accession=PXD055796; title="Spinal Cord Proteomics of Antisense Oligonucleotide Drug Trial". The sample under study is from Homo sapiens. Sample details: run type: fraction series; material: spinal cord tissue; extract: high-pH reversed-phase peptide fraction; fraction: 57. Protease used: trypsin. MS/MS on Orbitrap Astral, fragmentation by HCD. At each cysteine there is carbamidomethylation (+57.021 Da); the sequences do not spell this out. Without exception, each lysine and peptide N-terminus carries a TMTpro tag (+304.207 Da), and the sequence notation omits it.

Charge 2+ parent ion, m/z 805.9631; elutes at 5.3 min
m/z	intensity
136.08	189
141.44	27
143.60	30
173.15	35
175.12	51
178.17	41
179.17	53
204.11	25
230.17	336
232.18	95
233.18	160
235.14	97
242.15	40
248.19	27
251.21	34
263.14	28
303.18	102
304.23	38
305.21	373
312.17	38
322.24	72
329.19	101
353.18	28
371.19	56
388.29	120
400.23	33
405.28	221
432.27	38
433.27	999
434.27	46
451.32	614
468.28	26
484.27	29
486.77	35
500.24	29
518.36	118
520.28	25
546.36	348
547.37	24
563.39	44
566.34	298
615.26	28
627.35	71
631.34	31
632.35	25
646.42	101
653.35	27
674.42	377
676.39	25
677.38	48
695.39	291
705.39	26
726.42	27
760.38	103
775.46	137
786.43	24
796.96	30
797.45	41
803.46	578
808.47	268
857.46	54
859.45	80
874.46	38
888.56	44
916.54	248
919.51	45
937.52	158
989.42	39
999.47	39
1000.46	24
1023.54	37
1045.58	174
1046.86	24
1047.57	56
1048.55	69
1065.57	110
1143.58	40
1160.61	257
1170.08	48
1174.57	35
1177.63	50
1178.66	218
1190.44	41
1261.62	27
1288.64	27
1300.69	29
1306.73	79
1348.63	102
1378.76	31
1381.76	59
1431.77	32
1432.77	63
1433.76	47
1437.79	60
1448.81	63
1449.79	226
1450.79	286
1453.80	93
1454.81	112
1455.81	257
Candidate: QLQELEDK - 0.99
Matched intensity: 59%; Neutral mass: 1609.912 Da
Marked peaks: 451.32 [y1], 566.34 [y2], 695.39 [y3], 808.47 [y4], 937.52 [y5], 1065.57 [y6], 1178.66 [y7], 433.27 [b1], 546.36 [b2], 674.42 [b3], 803.46 [b4], 916.54 [b5], 1045.58 [b6], 1160.61 [b7], 677.38 [y3-18], 919.51 [y5-18], 1047.57 [y6-18], 1048.55 [y6-17], 786.43 [b4-17], 1143.58 [b7-17], 405.28 [a1], 518.36 [a2], 646.42 [a3], 775.46 [a4], 796.96 [parent-18(2+)], 797.45 [parent-17(2+)], 242.15 [int(LQ)], 353.18 [int(LQE-18)], 371.19 [int(LQE)], 484.27 [int(LQEL)], 305.21 [whole tag]